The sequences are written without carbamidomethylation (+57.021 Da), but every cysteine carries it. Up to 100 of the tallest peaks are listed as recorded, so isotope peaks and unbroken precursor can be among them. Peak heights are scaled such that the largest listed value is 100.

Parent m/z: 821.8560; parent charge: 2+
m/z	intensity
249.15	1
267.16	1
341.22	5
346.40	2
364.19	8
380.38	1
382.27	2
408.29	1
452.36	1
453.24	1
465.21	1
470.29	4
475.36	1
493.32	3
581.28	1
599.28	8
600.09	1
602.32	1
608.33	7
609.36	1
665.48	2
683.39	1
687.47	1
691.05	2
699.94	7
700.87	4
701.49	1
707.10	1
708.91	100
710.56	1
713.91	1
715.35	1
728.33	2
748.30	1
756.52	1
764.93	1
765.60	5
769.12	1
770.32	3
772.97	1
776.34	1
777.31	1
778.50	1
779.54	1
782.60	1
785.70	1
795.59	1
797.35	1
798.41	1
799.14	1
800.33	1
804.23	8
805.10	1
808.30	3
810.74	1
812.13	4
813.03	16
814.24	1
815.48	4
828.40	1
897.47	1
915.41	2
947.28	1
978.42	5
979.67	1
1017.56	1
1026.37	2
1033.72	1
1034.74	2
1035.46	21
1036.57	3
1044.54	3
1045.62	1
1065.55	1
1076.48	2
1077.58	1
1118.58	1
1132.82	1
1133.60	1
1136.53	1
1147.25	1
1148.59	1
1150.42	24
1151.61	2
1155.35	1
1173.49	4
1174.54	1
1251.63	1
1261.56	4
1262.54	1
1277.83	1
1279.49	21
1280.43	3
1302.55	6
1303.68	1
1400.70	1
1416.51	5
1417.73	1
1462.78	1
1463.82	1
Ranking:
#1 IIHEDGYSEEECR(+6.02) (prob. 99%)
Modified residues: a heavy SILAC label on R13
Precursor mass error: -3.8 ppm
Intensity explained: 78%
Bonds covered: 11 of 12
Protein match: Guanine nucleotide-binding protein G(i) subunit alpha-2 (Gnai2, P08752)
Residues: 55-67
Organism: Mus musculus
Precursor neutral mass: 1641.697 Da
Order not shown by the fragments: C12-R13
Matched peaks:
y2 341.22
b3 364.19
y3 470.29
b4 493.32
y4 599.28
y4 isotope 600.09
b5 608.33
b5 isotope 609.36
y11-H2O²⁺ 699.94
y11²⁺ 708.91
y5 728.33
y12²⁺ 765.60
precursor-H2O²⁺ 813.03
y6 815.48
y7 978.42
y8 1035.46
y8 isotope 1036.57
b9 1044.54
b9 isotope 1045.62
y9 1150.42
y9 isotope 1151.61
b10 1173.49
b10 isotope 1174.54
y10-H2O 1261.56
y10-H2O isotope 1262.54
y10 1279.49
y10 isotope 1280.43
b11 1302.55
b11 isotope 1303.68
y11 1416.51

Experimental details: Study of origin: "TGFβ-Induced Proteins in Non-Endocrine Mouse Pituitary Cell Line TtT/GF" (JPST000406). Taxonomy: Mus musculus. Recorded for this sample: strain: TtT/GF; material: cultured cells; silac mix: vehicle (light) and TGFβ (heavy); fraction: fraction 3. The protein sample was treated with trypsin for digestion. The peptides were measured on LTQ Orbitrap. The fragment scans are low resolution (about ±0.5 m/z).